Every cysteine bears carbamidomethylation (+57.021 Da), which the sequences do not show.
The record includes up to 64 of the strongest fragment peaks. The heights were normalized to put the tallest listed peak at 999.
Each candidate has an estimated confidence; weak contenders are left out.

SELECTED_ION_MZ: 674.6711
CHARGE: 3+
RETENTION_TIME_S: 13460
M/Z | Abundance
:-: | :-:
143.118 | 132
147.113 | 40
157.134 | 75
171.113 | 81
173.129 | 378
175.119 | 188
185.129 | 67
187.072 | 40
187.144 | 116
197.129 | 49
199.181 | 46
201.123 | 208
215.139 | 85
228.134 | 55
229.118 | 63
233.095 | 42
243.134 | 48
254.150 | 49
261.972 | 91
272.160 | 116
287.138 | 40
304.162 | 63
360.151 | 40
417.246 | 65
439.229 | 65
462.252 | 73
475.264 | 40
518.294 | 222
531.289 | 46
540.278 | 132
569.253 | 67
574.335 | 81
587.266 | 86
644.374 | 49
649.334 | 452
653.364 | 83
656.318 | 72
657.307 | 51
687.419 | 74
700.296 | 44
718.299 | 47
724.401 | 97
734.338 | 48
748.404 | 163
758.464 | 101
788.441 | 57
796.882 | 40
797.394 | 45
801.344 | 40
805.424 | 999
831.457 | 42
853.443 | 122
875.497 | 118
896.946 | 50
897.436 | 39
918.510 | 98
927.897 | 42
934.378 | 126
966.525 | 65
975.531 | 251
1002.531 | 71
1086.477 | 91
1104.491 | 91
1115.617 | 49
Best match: TVADEAMTDLGIGVMTLER
P(correct): 0.99
Modifications: none
Elemental formula: C84H144N22O31S2
Matched intensity: 68%
Cleavages seen: 13 of 18
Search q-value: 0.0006
Neutral mass: 2020.991 Da
Stretches of unproven order: T1-V2, D4-A6, M7-D9
Peaks accounted for:
y7	805.424
y5	649.334
a2	173.129
y9	975.531
y4	518.294
b2	201.123
y1	175.119
y6	748.404
VA-CO internal	143.118
b9	934.378
b3	272.160
TL-CO internal	187.144
y8	918.510
b11-H2O	1086.477
b11	1104.491
b6	587.266
TL internal	215.139
VA internal	171.113
b6-H2O	569.253
y3	417.246
y2	304.162
DL internal	229.118
GIG internal	228.134
TL-H2O internal	197.129
b3-H2O	254.150
LE internal	243.134
b7-H2O	700.296
MT internal	233.095
y2-NH3	287.138
b8-H2O	801.344
AD internal	187.072

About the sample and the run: Cleaved with trypsin. The peptide ions were fragmented by HCD; the mass spectrometer was Q Exactive.